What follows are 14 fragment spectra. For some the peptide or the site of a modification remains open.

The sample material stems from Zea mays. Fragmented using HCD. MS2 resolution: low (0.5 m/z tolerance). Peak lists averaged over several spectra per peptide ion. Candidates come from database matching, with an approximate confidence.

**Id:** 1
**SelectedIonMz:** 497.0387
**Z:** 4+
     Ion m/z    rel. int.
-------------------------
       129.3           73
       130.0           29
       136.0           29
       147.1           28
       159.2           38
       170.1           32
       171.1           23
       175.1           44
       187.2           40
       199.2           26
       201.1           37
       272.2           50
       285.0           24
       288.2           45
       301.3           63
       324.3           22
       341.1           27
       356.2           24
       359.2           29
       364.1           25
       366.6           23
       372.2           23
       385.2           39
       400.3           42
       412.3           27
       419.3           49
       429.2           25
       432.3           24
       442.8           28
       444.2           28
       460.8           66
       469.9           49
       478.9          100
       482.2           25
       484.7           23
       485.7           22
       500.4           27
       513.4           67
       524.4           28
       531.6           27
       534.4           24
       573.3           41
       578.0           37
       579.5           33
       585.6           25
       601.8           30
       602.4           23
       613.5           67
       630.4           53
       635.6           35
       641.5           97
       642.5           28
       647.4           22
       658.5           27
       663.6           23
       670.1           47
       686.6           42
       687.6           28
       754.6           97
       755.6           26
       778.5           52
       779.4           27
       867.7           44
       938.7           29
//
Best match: KYHAFLASEAIIKQIPR, probability 99%
Elemental formula: C93H149N25O23
Calculated mass: 1984.1258 Da
Backbone bonds with an ion: 13 of 16
Fragment annotation: y(1) +R (175.1), y(2) +P (272.2), y(4) +QI (513.4), y(5) +K (641.5), y(6) +I (754.6), y(7) +I (867.7), y(8) +A (938.7), y(8)^2 (469.9), y(9)^2 +E (534.4), y(10)^2 +S (578.0), y(11)^2 +A (613.5), y(12)^2 +L (670.1), b(3) +KYH (429.2), b(4) +A (500.4), b(5) +F (647.4), b(5)^2 (324.3), b(9)^2 (524.4), b(3)-17 (412.3), Imm-Y (136.0), y(5) 13C (642.5), y(6) 13C (755.6)

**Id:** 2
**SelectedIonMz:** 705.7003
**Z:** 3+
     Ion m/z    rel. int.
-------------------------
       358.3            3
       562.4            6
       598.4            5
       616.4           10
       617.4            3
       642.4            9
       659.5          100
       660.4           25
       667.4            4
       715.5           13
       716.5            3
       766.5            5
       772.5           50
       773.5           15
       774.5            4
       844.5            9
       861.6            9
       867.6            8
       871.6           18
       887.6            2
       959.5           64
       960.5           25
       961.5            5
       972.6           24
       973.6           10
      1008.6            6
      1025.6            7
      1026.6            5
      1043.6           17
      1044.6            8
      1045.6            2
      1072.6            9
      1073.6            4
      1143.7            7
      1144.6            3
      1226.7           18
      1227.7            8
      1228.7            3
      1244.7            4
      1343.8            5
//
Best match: GRDSVTVEDIATVIPNC(cam)LR, probability 99%
Elemental formula: C88H151N27O31S
Calculated mass: 2114.0790 Da
Backbone bonds with an ion: 10 of 18
Fragment annotation: y(4) (562.4), y(5) +P (659.5), y(6) +I (772.5), y(7) +V (871.6), y(8) +T (972.6), y(9) +A (1043.6), b(6) (616.4), b(7) +V (715.5), b(7)^2 (358.3), b(8) +E (844.5), b(9) +D (959.5), b(10) +I (1072.6), b(11) +A (1143.7), b(12) +T (1244.7), b(13) +V (1343.8), y(5)-17 (642.4), y(9)-18 (1025.6), b(6)-18 (598.4), b(12)-18 (1226.7), b(6) 13C (617.4), y(5) 13C (660.4), b(7) 13C (716.5), y(6) 13C (773.5), b(9) 13C (960.5), y(8) 13C (973.6), y(9) 13C (1044.6), b(10) 13C (1073.6), b(11) 13C (1144.6), b(12)-18 13C (1227.7)

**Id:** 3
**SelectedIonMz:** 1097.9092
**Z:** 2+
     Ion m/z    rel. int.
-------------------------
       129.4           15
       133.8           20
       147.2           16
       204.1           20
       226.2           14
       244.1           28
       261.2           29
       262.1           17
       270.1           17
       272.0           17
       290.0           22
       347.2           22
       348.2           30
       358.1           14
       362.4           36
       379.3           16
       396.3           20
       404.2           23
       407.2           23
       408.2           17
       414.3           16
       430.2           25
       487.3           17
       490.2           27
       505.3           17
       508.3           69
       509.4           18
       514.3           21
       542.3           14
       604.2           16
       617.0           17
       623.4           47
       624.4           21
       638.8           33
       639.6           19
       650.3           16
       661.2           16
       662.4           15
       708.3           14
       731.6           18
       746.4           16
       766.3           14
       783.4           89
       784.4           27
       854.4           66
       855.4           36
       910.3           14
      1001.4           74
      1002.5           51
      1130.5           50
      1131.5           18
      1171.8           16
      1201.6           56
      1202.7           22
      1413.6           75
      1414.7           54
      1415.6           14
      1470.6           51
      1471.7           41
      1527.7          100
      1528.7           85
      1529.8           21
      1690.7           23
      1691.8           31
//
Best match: GGEC(cam)TYGGPDAEFAC(cam)DC(cam)SGGK, probability 99%
Elemental formula: C87H127N25O36S3
Calculated mass: 2193.8038 Da
Backbone bonds with an ion: 17 of 20
Fragment annotation: y(1) +K (147.2), y(2) +G (204.1), y(3) +G (261.2), y(4) +S (348.2), y(5) +C(cam) (508.3), y(6) +D (623.4), y(7) +C(cam) (783.4), y(8) +A (854.4), y(9) +F (1001.4), y(10) +E (1130.5), y(11) +A (1201.6), y(13) +PD (1413.6), y(14) +G (1470.6), y(15) +G (1527.7), y(16) +Y (1690.7), b(3) +GGE (244.1), b(4) +C(cam) (404.2), b(5) +T (505.3), y(5)-18 (490.2), y(7)-17 (766.3), b(3)-18 (226.2), b(5)-18 (487.3), b(6)-18 (650.3), b(7)-17 (708.3), y(5) 13C (509.4), y(6) 13C (624.4), y(7) 13C (784.4), y(8) 13C (855.4), y(9) 13C (1002.5), y(10) 13C (1131.5), y(11) 13C (1202.7), y(13) 13C (1414.7), y(14) 13C (1471.7), y(15) 13C (1528.7)

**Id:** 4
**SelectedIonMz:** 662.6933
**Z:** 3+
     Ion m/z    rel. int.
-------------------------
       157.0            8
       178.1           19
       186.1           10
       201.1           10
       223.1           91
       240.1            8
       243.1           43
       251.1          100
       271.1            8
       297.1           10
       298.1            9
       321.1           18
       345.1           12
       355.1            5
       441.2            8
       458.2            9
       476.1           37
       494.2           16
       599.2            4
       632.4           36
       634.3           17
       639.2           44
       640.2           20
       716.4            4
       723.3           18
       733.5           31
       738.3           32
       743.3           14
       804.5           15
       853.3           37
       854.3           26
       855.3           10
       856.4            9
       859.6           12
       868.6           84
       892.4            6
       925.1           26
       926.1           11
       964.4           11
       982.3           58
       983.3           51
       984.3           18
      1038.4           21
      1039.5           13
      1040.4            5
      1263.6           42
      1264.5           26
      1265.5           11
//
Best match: HLKDTKPQFQEIISSSK, probability 99%
Elemental formula: C88H144N24O28
Calculated mass: 1985.0582 Da
Backbone bonds with an ion: 9 of 16
Fragment annotation: y(3) +SSK (321.1), y(6) +IIS (634.3), y(9) +FQE (1038.4), y(11) +PQ (1263.6), y(11)^2 (632.4), y(14)^2 +DTK (804.5), y(15)^2 +K (868.6), y(16)^2 +L (925.1), b(2) +HL (251.1), b(4) +KD (494.2), b(6) +TK (723.3), b(12)^2 (733.5), y(15)-18^2 (859.6), b(4)-18 (476.1), a(2) (223.1), y(9) 13C (1039.5), y(11) 13C (1264.5)

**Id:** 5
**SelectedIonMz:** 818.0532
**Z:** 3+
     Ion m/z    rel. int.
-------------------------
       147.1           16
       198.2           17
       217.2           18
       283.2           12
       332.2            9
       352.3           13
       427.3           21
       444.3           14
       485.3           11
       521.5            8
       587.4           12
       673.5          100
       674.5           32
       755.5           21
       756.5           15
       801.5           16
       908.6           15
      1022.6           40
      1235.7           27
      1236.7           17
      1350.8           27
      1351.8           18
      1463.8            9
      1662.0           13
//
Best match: GTGTAN(deam)QC(cam)PTIDGGVDSFPFKPGK, probability 55%; or GTGTANQ(deam)C(cam)PTIDGGVDSFPFKPGK, probability 35%
Same sequence; the site is what is uncertain.
Fragment annotation under the best match: y(1) +K (147.1), y(6) (673.5), y(9) +DSF (1022.6), y(12) +GGV (1235.7), y(13) +D (1350.8), y(14) +I (1463.8), y(16) +PT (1662.0), y(3)-18 (283.2), b(3)-18 (198.2), b(6)-18 (485.3), y(6) 13C (674.5), y(12) 13C (1236.7), y(13) 13C (1351.8)

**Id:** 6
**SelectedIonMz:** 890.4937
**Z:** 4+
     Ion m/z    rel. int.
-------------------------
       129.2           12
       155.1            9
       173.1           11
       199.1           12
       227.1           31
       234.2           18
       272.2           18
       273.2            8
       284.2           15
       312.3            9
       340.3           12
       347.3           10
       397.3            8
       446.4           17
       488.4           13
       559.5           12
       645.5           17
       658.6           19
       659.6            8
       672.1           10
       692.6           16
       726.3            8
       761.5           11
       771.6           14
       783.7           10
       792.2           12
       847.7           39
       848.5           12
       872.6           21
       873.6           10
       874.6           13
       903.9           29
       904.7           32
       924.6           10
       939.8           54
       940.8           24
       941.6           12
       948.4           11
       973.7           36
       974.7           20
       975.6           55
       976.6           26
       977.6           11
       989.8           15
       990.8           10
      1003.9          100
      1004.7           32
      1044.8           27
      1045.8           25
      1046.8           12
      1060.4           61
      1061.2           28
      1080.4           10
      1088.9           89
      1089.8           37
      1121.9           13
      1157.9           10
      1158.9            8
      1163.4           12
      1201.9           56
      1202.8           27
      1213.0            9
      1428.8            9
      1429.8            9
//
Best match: IRFIDNTDPAGIDHQIAQLGPELATTLVIVISK, probability 99%
Elemental formula: C160H264N42O49
Calculated mass: 3557.9457 Da
Backbone bonds with an ion: 20 of 32
Fragment annotation: y(2) +SK (234.2), y(3) +I (347.3), y(4) +V (446.4), y(5) +I (559.5), y(6) +V (658.6), y(7) +L (771.6), y(8) +T (872.6), y(9) +T (973.7), y(10) +A (1044.8), y(11) +L (1157.9), y(13)^2 +PE (692.6), b(5) (645.5), b(8) +NTD (975.6), b(8)^2 (488.4), b(13) (1428.8), b(14)^2 +H (783.7), b(15)^2 +Q (847.7), b(16)^2 +I (903.9), b(17)^2 +A (939.8), b(18)^2 +Q (1003.9), b(19)^2 +L (1060.4), b(20)^2 +G (1088.9), b(20)^3 (726.3), b(22)^2 +PE (1201.9), y(1)-18 (129.2), y(6) 13C (659.6), y(8) 13C (873.6), y(9) 13C (974.7), b(8) 13C (976.6), y(11) 13C (1158.9), b(13) 13C (1429.8)

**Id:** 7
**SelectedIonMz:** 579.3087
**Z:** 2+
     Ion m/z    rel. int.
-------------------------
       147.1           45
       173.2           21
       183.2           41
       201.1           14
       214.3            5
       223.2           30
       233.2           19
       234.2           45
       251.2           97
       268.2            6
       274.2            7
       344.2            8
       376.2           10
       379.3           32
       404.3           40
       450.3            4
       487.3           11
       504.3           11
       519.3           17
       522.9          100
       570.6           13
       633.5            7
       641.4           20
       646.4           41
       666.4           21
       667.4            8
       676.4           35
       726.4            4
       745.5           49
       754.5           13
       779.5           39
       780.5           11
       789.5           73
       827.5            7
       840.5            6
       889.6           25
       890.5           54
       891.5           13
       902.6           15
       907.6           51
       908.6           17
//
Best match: IHQIFDWAK, probability 99%
Elemental formula: C56H80N14O13
Calculated mass: 1156.6029 Da
Backbone bonds with an ion: 7 of 8
Fragment annotation: y(1) +K (147.1), y(3) +WA (404.3), y(4) +D (519.3), y(5) +F (666.4), y(6) +I (779.5), y(7) +Q (907.6), y(8)^2 +H (522.9), b(2) +IH (251.2), b(3) +Q (379.3), b(6) +IFD (754.5), y(2)-17 (201.1), y(7)-18 (889.6), b(2)-18 (233.2), a(2) (223.2), a(6) (726.4), prec-18^2 (570.6), y(5) 13C (667.4), y(6) 13C (780.5), y(7) 13C (908.6)

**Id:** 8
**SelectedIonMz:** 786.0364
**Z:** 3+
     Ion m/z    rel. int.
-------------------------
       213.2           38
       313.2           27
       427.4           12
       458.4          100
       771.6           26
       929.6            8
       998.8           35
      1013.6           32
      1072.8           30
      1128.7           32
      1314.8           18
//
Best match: IVM(ox)NSC(cam)SFSWDENPSKPTLK, probability 85%
Elemental formula: C102H158N26O34S2
Calculated mass: 2355.0875 Da
Backbone bonds with an ion: 5 of 19
Fragment annotation: y(4) (458.4), y(9) (1013.6), y(10) +D (1128.7), y(11) +W (1314.8), y(18)^2 (1072.8), b(2) +IV (213.2), b(17)^2 or y(17)^2 (998.8)

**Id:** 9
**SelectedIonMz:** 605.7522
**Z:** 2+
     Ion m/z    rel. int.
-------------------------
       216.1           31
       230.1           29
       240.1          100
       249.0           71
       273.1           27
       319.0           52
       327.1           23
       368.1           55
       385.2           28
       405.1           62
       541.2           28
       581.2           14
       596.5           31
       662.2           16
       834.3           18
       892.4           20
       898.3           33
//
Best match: FEQQQSGSAGGD, probability 60%
Fragment annotation: y(4) (319.0), b(3) +FEQ (405.1), b(8) (892.4), y(3)-18 (230.1), a(2) (249.0), prec-18^2 (596.5)

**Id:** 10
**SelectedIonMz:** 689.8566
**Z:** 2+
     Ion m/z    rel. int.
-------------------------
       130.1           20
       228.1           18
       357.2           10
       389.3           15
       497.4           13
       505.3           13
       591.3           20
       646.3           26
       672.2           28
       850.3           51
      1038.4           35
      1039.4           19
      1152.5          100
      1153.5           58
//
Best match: IINSTSSTEADLK, probability 90%
Elemental formula: C57H99N15O24
Calculated mass: 1377.6987 Da
Backbone bonds with an ion: 3 of 12
Fragment annotation: y(8) (850.3), y(10) +ST (1038.4), y(11) +N (1152.5), y(1)-17 (130.1), y(3)-18 (357.2), y(10) 13C (1039.4), y(11) 13C (1153.5)

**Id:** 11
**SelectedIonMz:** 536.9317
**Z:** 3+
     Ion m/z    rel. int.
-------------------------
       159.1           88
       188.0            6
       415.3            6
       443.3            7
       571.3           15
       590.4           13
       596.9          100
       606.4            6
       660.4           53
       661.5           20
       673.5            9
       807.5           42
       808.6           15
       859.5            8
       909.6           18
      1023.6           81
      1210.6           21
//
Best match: GQTIWDTFAHTFGK, probability 90%
Elemental formula: C75H105N19O21
Calculated mass: 1607.7732 Da
Backbone bonds with an ion: 3 of 13
Fragment annotation: y(6) (660.4), y(7) +F (807.5), y(9) +DT (1023.6), y(5)-18 (571.3), a(6) (673.5), Imm-W (159.1), y(6) 13C (661.5), y(7) 13C (808.6)

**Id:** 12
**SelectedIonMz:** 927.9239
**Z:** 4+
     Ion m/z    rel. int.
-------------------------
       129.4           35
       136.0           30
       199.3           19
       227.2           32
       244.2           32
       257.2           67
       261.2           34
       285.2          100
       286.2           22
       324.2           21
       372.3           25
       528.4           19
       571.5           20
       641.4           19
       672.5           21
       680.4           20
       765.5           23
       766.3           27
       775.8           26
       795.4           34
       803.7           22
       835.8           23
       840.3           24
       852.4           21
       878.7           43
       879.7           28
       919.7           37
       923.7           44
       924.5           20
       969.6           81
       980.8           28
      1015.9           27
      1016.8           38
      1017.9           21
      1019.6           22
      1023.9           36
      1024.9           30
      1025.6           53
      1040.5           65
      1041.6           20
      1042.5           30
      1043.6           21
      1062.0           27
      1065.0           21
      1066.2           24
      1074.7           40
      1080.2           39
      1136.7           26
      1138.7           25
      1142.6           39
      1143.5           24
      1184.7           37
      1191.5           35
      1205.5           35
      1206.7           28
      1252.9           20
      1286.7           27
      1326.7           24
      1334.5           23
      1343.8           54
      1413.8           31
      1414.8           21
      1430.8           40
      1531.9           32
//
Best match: HFGWLSGSGIYHGELNFGAQHSSTSGDENFVENK, probability 90%
Elemental formula: C164H230N46O54
Calculated mass: 3707.6666 Da
Backbone bonds with an ion: 14 of 33
Fragment annotation: y(2) +NK (261.2), y(10) (1138.7), y(12) +ST (1326.7), y(13) +S (1413.8), y(14)^2 +H (775.8), y(15)^2 +Q (840.3), y(23)^2 (1252.9), y(23)^3 (835.8), y(24)^2 +Y (1334.5), y(29)^3 (1023.9), y(32)^3 +GWL (1142.6), y(33)^3 +F (1191.5), b(2) +HF (285.2), b(4) +GW (528.4), b(5) +L (641.4), b(10) (1042.5), b(11) +Y (1205.5), b(16)^2 (878.7), b(18)^2 +FG (980.8), b(19)^2 +A (1015.9), b(20)^2 +Q (1080.2), b(21)^3 +H (766.3), b(22)^3 +S (795.4), y(3)-18 (372.3), b(3)-18 (324.2), a(2) (257.2), prec-18^4 (923.7), Imm-Y (136.0), b(10) 13C (1043.6), b(11) 13C (1206.7), y(13) 13C (1414.8)

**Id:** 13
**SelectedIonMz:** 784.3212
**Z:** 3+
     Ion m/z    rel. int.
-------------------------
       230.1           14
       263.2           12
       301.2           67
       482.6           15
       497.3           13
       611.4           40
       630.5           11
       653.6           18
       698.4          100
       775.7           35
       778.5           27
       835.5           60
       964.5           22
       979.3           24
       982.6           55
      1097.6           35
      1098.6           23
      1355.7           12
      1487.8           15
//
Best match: HYADM(ox)TEDQFDFHSYC(cam)LR, probability 90%
Elemental formula: C102H139N27O34S2
Calculated mass: 2349.9419 Da
Backbone bonds with an ion: 8 of 17
Fragment annotation: y(4) (611.4), y(5) +S (698.4), y(6) +H (835.5), y(7) +F (982.6), y(8) +D (1097.6), y(11) +DQF (1487.8), b(2) +HY (301.2), b(8) (979.3), y(7)-18 (964.5), y(10)-17 (1355.7), prec-18^3 (778.5), y(8) 13C (1098.6)

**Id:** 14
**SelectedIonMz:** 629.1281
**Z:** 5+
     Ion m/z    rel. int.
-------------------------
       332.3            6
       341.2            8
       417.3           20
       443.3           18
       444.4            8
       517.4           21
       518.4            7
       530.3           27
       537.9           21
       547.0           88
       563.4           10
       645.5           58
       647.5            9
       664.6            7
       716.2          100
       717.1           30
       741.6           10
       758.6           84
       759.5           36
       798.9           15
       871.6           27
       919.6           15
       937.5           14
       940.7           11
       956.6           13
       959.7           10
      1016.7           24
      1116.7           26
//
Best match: HSAFSPGATVHVLSGPFADFTGSILEVNRK, probability 90%
Elemental formula: C142H217N39O42
Calculated mass: 3140.6043 Da
Backbone bonds with an ion: 9 of 29
Fragment annotation: y(3) +NRK (417.3), y(5) +EV (645.5), y(6) +L (758.6), y(7) +I (871.6), y(10) +TGS (1116.7), y(17)^2 (919.6), b(4) (443.3), b(5) +S (530.3), b(11)^2 (547.0), y(6)-17 (741.6), y(19)-18^2 (1016.7), b(10)-18 (937.5), b(15)-18^2 (716.2), b(4) 13C (444.4), y(6) 13C (759.5)